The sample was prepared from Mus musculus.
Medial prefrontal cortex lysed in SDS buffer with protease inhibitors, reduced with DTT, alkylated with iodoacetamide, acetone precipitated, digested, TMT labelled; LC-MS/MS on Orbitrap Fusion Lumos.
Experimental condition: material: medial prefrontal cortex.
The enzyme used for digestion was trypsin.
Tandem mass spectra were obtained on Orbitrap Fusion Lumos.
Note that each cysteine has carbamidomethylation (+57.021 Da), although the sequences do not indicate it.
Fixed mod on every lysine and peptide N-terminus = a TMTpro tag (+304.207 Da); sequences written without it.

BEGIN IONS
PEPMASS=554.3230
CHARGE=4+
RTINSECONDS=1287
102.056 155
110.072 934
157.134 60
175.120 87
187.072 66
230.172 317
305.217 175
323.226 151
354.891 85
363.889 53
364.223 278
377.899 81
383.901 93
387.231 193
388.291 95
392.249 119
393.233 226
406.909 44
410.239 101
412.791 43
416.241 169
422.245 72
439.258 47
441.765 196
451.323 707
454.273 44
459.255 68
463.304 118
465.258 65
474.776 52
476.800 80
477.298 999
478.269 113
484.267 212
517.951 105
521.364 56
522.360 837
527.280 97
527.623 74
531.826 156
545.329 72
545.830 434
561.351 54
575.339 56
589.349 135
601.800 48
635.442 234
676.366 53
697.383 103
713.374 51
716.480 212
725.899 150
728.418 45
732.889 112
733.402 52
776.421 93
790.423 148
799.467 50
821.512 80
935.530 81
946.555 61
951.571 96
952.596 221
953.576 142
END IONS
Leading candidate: KSEHSSEGELAK
Confidence: confident, 99%
Molecular formula: C77[13C]21H163N19[15N]6O31
Theoretical neutral mass: 2213.2473 Da
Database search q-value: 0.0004
Taxon: Mus musculus
Observed mass: 2213.263 Da
Residues the ladder does not order: K1-E3
Ion assignments: 477.298 b3^2+; 110.072 Imm-H; 522.360 y2; 451.323 y1; 545.830 b4^2+; 364.223 b4^3+; 635.442 y3; 393.233 b5^3+; 484.267 b8^3+; 305.217 intact tag; 102.056 Imm-E; 725.899 b8^2+; 790.423 b9^2+; 589.349 b5^2+; 697.383 b7^2+; 527.280 b9^3+; 821.512 y5; 422.245 b6^3+; 187.072 int. EG; 465.258 b7^3+